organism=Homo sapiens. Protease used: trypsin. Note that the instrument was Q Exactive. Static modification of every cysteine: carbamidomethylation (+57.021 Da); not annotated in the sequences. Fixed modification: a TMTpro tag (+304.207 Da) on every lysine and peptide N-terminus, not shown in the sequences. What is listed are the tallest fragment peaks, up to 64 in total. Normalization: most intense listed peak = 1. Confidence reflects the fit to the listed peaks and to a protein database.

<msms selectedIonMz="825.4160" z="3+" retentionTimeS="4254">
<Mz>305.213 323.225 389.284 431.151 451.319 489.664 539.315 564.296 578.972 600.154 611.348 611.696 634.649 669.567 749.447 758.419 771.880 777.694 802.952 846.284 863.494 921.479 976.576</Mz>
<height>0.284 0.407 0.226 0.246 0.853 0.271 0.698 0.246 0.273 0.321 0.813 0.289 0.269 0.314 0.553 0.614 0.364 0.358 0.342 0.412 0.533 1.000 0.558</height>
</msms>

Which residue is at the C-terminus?
Lysine, symbol K.

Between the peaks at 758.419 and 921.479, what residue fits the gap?
That is a gap of 163.060, so it matches tyrosine (Y) (residue mass 163.063).

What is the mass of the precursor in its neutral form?
2473.226 Da [(m/z − 1.00728) × 3].

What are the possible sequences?
SFPLNLGGSDTCYFCK
Confidence in the match: 0.99

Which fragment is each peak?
[(451.319, "y(1)"), (611.348, "y(2)"), (758.419, "y(3)"), (921.479, "y(4)"), (539.315, "b(2)"), (749.447, "b(4)"), (863.494, "b(5)"), (976.576, "b(6)"), (305.213, "cleaved tag")]

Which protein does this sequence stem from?
[F-actin]-monooxygenase MICAL2 (MICAL2, O94851), residues 991 to 1006.

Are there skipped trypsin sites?
It has none.